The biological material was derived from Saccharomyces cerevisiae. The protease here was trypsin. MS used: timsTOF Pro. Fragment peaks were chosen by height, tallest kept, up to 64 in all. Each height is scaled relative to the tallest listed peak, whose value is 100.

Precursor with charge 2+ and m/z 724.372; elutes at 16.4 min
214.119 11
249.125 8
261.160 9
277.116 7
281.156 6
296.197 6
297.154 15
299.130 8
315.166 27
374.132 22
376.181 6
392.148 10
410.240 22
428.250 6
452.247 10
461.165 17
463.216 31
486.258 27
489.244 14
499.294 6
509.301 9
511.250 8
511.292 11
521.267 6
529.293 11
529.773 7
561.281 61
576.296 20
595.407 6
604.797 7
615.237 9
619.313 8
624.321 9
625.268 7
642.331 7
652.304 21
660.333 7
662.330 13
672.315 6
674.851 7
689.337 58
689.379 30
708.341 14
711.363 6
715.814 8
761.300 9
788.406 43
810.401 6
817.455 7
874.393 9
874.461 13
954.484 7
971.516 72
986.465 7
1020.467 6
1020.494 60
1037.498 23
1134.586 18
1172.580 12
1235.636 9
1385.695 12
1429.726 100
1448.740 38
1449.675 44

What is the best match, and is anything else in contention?
NVTITMVQPGTMR (0.99)

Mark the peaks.
b2 = 214.119 | b3-18 = 297.154 | b3 = 315.166 | b4-18 = 410.240 | b4 = 428.250 | b5-18 = 511.292 | b5 = 529.293 | y5 = 561.281 | b6-18 = 642.331 | b6 = 660.333 | y6-17 = 672.315 | y6 = 689.337 | y7 = 788.406 | y9 = 1020.494

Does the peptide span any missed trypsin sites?
Zero missed sites.

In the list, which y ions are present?
y5, y6, y7 and y9.

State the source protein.
Uncharacterized oxidoreductase YNL181W (PBR1, P53878), residues 268 to 280.

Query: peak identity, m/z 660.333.
mz=660.333; ion=b6; description=the first 6 residues (NVTITM), charge 1+